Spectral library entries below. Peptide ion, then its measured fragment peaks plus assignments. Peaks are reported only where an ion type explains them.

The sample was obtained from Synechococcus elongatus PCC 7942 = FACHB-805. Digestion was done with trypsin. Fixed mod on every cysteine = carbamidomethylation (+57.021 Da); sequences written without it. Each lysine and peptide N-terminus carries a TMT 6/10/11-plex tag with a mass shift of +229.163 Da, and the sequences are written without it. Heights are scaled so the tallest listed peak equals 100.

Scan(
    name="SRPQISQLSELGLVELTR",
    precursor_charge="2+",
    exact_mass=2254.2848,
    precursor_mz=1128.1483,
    peaks=[
    (158.09, 7, "y1-NH3"),
    (175.12, 51, "y1"),
    (230.17, 62, "cleaved tag"),
    (259.14, 7, "y2-NH3"),
    (276.17, 7, "y2"),
    (372.22, 9, "y3-NH3"),
    (389.25, 18, "y3"),
    (456.28, 16, "b2-NH3"),
    (473.30, 23, "b2"),
    (678.38, 12, "b10++"),
    (763.44, 49, "b12++"),
    (819.97, 12, "b13++"),
    (900.55, 11, "y8"),
    (934.03, 8, "b15++"),
    (934.53, 11, "b15++ iso1"),
    (1119.64, 56, "p-NH3++"),
    (1120.14, 100, "p-NH3++ iso1"),
    (1355.75, 9, "b10"),
    (1444.80, 7, "y13"),
    (1445.81, 8, "y13 iso1"),
    (1557.90, 7, "y14"),
    (1783.01, 20, "y16"),
    (1784.00, 33, "y16 iso1"),
    (1867.05, 7, "b15"),
    (1868.05, 11, "b15 iso1")
]
)
Confidence: 0.99

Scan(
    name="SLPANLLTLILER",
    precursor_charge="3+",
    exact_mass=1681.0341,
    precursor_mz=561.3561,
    peaks=[
    (112.09, 3, "imm. R-NH3"),
    (158.09, 7, "y1-NH3"),
    (175.12, 37, "y1"),
    (187.14, 13, "int(LT-CO)"),
    (197.13, 4, "int(LT-H2O)"),
    (199.18, 7, "int(LL-CO)"),
    (200.14, 5, "int(NL-CO)"),
    (215.14, 21, "int(LT)"),
    (227.18, 8, "int(LL)"),
    (228.13, 2, "int(NL)"),
    (230.17, 8, "cleaved tag"),
    (243.13, 5, "int(LE)"),
    (283.14, 9, "int(PAN)"),
    (287.14, 8, "y2-NH3"),
    (304.16, 8, "y2"),
    (310.21, 8, "int(LLT-H2O)"),
    (317.20, 16, "b1"),
    (328.22, 9, "int(LLT)"),
    (400.22, 9, "y3-NH3"),
    (402.29, 10, "a2"),
    (412.28, 3, "b2-H2O"),
    (417.25, 15, "y3"),
    (430.29, 73, "b2"),
    (527.34, 3, "b3"),
    (530.33, 27, "y4"),
    (570.38, 7, "a4"),
    (598.38, 40, "b4"),
    (643.41, 21, "y5"),
    (684.42, 14, "a5"),
    (712.42, 100, "b5"),
    (744.46, 57, "y6"),
    (797.51, 6, "a6"),
    (825.50, 19, "b6"),
    (839.54, 5, "y7-H2O"),
    (857.55, 20, "y7")
]
)
Confidence: 0.99